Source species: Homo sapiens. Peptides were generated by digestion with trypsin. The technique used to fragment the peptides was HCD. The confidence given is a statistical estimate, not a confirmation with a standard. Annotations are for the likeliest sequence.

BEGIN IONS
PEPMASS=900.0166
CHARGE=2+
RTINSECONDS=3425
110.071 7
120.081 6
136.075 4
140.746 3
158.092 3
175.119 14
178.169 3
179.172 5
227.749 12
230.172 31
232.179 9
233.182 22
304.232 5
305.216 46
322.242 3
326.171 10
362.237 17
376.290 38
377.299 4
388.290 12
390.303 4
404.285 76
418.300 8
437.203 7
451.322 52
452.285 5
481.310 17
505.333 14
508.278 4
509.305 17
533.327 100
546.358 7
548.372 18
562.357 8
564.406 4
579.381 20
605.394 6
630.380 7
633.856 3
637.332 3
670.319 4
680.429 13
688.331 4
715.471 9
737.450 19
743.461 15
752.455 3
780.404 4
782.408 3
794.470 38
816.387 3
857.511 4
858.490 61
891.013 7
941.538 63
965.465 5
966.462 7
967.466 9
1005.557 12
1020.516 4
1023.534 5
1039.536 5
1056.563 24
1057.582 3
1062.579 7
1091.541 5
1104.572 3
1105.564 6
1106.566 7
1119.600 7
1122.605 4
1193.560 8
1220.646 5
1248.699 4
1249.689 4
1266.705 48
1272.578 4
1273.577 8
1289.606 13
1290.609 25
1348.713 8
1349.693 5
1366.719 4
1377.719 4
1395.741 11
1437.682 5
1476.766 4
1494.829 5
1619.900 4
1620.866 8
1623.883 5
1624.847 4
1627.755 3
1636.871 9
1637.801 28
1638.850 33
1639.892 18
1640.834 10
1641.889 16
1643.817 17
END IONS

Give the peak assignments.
{"y_1 +K[TMTpro]": 451.32, "y_2 +Q": 579.38, "y_3 +T": 680.43, "y_4 +G": 737.45, "y_5 +G": 794.47, "y_6 +F": 941.54, "y_7 +D": 1056.56, "y_9 +PL": 1266.71, "y_9 2+": 633.86, "y_10 +E": 1395.74, "b_1 +[TMTpro]-V": 404.29, "b_2 +E": 533.33, "b_3 +P": 630.38, "b_4 +L": 743.46, "b_5 +D": 858.49, "b_6 +F": 1005.56, "b_7 +G": 1062.58, "b_8 +G": 1119.60, "b_9 +T": 1220.65, "b_10 +Q": 1348.71, "y_2-NH3": 562.36, "y_7-NH3": 1039.54, "y_9-H2O": 1248.70, "y_9-NH3": 1249.69, "y_10-H2O": 1377.72, "a_1": 376.29, "a_2": 505.33, "a_4": 715.47, "parent-H2O 2+": 891.01, "internal PLD": 326.17, "Imm-F": 120.08, "tag ion": 305.22}

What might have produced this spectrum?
{"[TMTpro]-VEPLDFGGTQK[TMTpro]": 0.99}

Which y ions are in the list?
y1, y2, y3, y4, y5, y6, y7, y9 and y10.

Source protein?
Beta-hexosaminidase subunit beta (HEXB, P07686), residues 466 to 476.

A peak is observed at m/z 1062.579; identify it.
m/z 1062.579 corresponds to b_7, i.e. the first 7 residues (VEPLDFG), charge 1+.

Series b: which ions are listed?
b1, b2, b3, b4, b5, b6, b7, b8, b9 and b10.